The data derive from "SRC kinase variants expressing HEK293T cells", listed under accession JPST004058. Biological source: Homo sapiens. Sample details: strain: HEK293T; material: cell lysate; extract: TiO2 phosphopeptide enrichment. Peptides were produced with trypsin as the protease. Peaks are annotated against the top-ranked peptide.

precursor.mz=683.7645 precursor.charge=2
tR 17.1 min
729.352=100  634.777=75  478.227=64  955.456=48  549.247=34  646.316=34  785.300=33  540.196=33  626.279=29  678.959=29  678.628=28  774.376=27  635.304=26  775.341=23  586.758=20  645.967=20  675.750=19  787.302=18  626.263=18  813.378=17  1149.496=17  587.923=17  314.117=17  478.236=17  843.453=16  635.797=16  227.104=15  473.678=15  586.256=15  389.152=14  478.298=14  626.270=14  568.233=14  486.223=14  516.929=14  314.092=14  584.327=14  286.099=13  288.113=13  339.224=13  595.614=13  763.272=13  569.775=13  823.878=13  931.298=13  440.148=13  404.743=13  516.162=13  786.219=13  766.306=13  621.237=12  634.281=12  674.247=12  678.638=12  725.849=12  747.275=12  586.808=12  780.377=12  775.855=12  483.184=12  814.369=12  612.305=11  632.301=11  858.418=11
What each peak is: 632.30: y5; 729.35: y6; 955.46: y8; 478.23: y8 2+; 486.22: y4-NH3; 314.09: b3-H3PO4; 540.20: b5-H3PO4; 634.78: precursor-H3PO4 2+
Best candidate: DS[Phospho]EPEPEDNVR
Estimated probability: 0.65
Neutral mass: 1365.514 Da